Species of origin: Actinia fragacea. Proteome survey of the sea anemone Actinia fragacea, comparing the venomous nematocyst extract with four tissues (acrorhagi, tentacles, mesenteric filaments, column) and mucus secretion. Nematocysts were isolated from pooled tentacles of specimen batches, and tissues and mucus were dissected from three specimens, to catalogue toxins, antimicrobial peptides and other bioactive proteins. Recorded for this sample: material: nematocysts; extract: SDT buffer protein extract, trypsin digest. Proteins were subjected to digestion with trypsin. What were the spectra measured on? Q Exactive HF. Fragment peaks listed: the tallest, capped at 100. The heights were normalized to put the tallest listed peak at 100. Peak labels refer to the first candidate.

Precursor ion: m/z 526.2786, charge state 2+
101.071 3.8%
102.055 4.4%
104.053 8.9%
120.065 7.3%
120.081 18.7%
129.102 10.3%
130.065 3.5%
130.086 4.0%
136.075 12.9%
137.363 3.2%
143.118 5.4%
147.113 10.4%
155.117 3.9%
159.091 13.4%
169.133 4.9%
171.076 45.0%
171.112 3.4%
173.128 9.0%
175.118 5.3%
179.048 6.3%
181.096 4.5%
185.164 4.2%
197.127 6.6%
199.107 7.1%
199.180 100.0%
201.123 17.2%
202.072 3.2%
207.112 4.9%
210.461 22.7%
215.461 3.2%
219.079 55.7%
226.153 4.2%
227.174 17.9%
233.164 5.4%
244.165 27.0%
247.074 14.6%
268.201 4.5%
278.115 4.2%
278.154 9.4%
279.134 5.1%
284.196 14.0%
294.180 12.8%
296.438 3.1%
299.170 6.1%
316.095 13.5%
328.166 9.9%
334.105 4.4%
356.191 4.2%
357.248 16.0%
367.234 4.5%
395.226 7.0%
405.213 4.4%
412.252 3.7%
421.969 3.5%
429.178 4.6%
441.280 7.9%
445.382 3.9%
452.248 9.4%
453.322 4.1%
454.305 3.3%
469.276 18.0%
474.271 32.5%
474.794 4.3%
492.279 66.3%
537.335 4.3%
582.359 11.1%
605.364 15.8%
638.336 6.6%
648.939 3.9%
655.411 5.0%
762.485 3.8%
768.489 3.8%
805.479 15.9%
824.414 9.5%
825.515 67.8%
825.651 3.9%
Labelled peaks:
m/z 147.113: y1 +K
m/z 294.180: y2 +F
m/z 395.226: y3 +T
m/z 492.279: y4 +P
m/z 605.364: y5 +I
m/z 805.479: y7 +SI
m/z 247.074: b2 +DM
m/z 334.105: b3 +S
m/z 129.102: y1-H2O
m/z 130.086: y1-NH3
m/z 474.271: y4-H2O
m/z 316.095: b3-H2O
m/z 429.178: b4-H2O
m/z 219.079: a2
m/z 104.053: imm. M
m/z 120.081: imm. F
Peptide matches:
* DMSIIPTFK: 99%
Modifications: none
Molecular formula: C48H78N10O14S
Matched intensity: 32%
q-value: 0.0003
Source protein: D-amino-acid oxidase-like (LOC116308633, A0A6P8JBA3)
Protein positions: 120-128
Observed mass: 1050.543 Da
Order taken from the database: D1-M2
Further peaks fit a co-eluting peptide: LIGLQGILPK (2+, m/z 526.35): b2 227.174, y2 244.165, b3 284.196, y3 357.248, b6 582.359, y6 655.411, y8 825.515